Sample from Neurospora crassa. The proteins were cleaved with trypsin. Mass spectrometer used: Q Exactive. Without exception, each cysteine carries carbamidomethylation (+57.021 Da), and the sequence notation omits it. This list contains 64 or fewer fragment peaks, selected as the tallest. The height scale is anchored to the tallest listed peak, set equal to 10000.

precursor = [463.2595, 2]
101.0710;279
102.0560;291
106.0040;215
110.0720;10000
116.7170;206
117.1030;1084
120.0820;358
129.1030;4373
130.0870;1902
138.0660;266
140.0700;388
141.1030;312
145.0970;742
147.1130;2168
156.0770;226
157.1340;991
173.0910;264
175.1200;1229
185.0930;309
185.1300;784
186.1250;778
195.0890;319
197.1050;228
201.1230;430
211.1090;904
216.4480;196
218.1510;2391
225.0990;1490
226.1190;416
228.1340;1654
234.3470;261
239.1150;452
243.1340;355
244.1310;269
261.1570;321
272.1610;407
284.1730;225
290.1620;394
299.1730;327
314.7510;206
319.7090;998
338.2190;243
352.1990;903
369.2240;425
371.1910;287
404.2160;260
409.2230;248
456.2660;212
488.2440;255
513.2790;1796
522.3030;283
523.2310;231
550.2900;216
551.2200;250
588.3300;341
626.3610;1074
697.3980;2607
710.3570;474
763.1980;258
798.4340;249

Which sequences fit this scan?
  HSLALADAK (prob. 99%)

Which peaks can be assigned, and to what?
147.1130 [y1], 218.1510 [y2], 404.2160 [y4], 588.3300 [y6], 225.0990 [b2], 409.2230 [b4], 522.3030 [b5], 129.1030 [y1-H2O], 130.0870 [y1-NH3], 201.1230 [y2-NH3], 197.1050 [a2], 272.1610 [int. SLA], 371.1910 [int. ALAD], 110.0720 [imm H]

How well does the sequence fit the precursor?
Computed m/z 463.2587, giving +1.7 ppm error.

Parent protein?
Cell wall biogenesis protein phosphatase Ssd1 (gul-1, Q1K842), residues 179 to 187.